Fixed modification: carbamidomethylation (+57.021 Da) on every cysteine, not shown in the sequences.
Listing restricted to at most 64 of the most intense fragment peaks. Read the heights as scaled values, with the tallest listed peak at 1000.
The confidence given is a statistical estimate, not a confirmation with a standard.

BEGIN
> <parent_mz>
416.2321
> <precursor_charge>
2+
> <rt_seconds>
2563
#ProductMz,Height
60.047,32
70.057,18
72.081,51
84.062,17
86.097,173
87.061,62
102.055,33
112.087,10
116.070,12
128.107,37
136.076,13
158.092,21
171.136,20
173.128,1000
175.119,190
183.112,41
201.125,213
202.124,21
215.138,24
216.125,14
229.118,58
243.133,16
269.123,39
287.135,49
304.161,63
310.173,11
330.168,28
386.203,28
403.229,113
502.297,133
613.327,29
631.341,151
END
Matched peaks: y1 (175.119); y2 (304.161); y3 (403.229); y4 (502.297); y5 (631.341); b2 (201.125); b3 (330.168); y1-NH3 (158.092); y2-NH3 (287.135); y3-NH3 (386.203); y5-H2O (613.327); b2-H2O (183.112); a2 (173.128); internal LE-CO (215.138); internal EV (229.118); internal LE (243.133); immonium V (72.081); immonium L/I (86.097); immonium E (102.055); immonium R-NH3 (112.087)
Interpretation: SLEVVER [almost certain]
Formula: C35H62N10O13
Monoisotopic mass: 830.4498 Da
Mass error: -0.2 ppm
Bonds covered: 5 of 6
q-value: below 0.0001
Protein match: UDP-glucose 4-epimerase (galE-1, A0A0H2ZN75)
Neutral mass: 830.450 Da

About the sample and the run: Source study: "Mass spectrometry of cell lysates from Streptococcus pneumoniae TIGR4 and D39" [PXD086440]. The study's record names Streptococcus pneumoniae TIGR4 and Streptococcus pneumoniae D39. The sample: strain: D39; genotype: wild type; material: cell lysate; extract: size-exclusion fractions 4-5, >10 kDa, SDS-PAGE band. The sample was digested using trypsin. Instrument | Q Exactive HF.